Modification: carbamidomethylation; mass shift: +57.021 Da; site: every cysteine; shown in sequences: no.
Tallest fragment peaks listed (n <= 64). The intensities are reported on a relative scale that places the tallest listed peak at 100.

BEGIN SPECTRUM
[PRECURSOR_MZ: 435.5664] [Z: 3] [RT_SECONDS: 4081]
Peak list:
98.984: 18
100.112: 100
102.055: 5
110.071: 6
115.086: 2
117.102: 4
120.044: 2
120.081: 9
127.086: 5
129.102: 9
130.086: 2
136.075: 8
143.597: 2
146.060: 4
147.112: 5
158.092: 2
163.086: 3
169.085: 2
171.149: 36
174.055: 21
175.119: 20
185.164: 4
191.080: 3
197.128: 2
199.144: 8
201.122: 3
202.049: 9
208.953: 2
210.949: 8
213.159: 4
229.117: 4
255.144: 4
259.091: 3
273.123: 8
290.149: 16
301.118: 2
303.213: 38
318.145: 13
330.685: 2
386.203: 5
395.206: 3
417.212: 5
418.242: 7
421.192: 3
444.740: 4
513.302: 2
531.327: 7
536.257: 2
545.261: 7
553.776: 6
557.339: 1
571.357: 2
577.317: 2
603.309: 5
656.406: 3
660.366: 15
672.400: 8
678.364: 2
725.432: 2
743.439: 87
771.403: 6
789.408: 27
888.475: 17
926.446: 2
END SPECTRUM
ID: VVW(+31.99)VEEIDKR
Est. probability: 0.45
Alternatives: VVW(+31.99)VEELDKR (0.45)
I/L variants: identical fragment masses.
Precursor neutral mass: 1303.677 Da
Assigned peaks, taking the likeliest candidate:
- 102.06: immonium E
- 143.60: y2-NH3²⁺
- 158.09: y1-NH3
- 171.15: a2
- 175.12: y1
- 199.14: b2
- 303.21: y2
- 330.69: y5²⁺
- 386.20: y6-H2O²⁺
- 395.21: y6²⁺
- 417.21: b3
- 418.24: y3
- 444.74: y7²⁺
- 531.33: y4
- 545.26: y8-NH3²⁺
- 553.78: y8²⁺
- 603.31: y9²⁺
- 660.37: y5
- 771.40: y6-H2O
- 789.41: y6
- 888.48: y7

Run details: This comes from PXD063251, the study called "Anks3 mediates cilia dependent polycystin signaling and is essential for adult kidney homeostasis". Taxon: Mus musculus. Conditions of this sample: strain: Pkd1 flox/flox; Pax8rtTA; TetOCre; material: primary kidney cell culture; extract: anti-Anks3 immunoprecipitate, 75 kDa gel band. The enzyme used for digestion was trypsin. Acquisition was done on Q Exactive Plus.